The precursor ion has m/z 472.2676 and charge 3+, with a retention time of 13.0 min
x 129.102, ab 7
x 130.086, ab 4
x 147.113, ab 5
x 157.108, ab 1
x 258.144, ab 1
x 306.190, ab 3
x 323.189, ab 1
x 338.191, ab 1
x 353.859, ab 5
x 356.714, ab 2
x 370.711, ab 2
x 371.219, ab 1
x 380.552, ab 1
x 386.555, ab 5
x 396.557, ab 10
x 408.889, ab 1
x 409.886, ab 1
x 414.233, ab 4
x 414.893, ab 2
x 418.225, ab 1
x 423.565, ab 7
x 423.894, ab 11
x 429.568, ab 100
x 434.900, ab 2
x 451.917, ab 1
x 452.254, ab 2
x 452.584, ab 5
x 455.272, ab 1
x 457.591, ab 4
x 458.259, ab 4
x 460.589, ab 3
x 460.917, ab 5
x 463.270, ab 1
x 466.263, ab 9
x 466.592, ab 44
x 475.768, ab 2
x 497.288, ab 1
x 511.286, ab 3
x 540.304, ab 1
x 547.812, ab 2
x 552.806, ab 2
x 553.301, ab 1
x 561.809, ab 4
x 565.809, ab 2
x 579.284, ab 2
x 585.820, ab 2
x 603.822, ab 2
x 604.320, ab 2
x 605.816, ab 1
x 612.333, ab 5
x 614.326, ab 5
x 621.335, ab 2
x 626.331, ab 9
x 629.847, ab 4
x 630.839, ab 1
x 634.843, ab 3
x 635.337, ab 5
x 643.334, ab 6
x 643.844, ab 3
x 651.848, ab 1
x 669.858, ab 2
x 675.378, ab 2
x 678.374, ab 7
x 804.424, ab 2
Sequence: RQGLREARATEK [0.99]
Mods: none
Mass error: +0.6 ppm
Backbone bonds with an ion: 5 of 11
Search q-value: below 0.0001
Protein's organism: Trichoplusia ni
Order not fixed by the main ion series: Q2-L4, A7-E11
Labelled peaks: y1-H2O at 129.102, y1-NH3 at 130.086, y1 at 147.113, y2-H2O at 258.144, b5^2+ at 306.190, y6^2+ at 338.191, b6^2+ at 370.711, b4 at 455.272, prec-H2O^3+ at 466.263, prec-NH3^3+ at 466.592, b8-NH3^2+ at 475.768, b9-NH3^2+ at 511.286, b10-NH3^2+ at 561.809, y11-NH3^2+ at 621.335, b11-NH3^2+ at 626.331, y11^2+ at 629.847, b11^2+ at 634.843, y6 at 675.378, y7 at 804.424

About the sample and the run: Sample organism: Trichoplusia ni. Sample conditions: strain: High Five cells; material: purified recombinant human UBR4/KCMF1/CALM1 complex with copurified insect proteins; extract: HisTrap affinity and size-exclusion purification. The proteins underwent trypsin digestion. Measured on Orbitrap Exploris 480 (HCD).